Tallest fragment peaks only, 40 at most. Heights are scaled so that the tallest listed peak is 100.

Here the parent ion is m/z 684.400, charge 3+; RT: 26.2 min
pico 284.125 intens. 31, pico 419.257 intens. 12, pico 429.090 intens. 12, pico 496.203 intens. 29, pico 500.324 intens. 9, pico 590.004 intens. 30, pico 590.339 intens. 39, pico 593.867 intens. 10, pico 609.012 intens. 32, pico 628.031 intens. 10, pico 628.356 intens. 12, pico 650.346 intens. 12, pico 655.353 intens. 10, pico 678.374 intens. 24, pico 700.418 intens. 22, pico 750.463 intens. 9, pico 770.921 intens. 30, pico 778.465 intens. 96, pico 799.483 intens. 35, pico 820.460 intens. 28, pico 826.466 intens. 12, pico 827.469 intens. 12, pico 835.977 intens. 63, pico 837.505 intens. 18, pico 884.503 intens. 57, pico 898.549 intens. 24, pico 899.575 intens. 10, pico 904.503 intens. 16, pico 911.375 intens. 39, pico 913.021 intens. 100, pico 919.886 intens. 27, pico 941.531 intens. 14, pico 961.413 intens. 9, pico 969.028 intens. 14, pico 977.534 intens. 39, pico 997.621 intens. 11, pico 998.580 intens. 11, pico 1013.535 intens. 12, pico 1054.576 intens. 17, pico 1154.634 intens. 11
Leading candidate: GIIKVGEEVEVVGLRPTQK (confidence 0.90)
Theoretical neutral mass: 2050.1786 Da
Share of listed intensity explained: 29%
Observed mass: 2050.178 Da
Labelled peaks: 799.483 is y7, 898.549 is y8, 997.621 is y9, 770.921 is y14²⁺, 820.460 is y15²⁺, 884.503 is y16²⁺, 590.004 is y16³⁺, 826.466 is b8, 1054.576 is b10, 590.339 is y16³⁺ iso1, 827.469 is b8 iso1

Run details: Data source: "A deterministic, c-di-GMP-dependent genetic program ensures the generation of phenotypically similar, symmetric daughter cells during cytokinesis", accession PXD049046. The sample was prepared from Myxococcus xanthus. Sample details: material: cells; treatment: biotin 100 µM and cephalexin 35 µg/ml; time: 4 h; medium: 1% CTT liquid medium; extract: streptavidin enrichment of biotinylated proteins, on-bead tryptic digest. Digestion of the proteins employed trypsin. Tandem mass spectra were obtained on Orbitrap Exploris 480 by means of HCD fragmentation.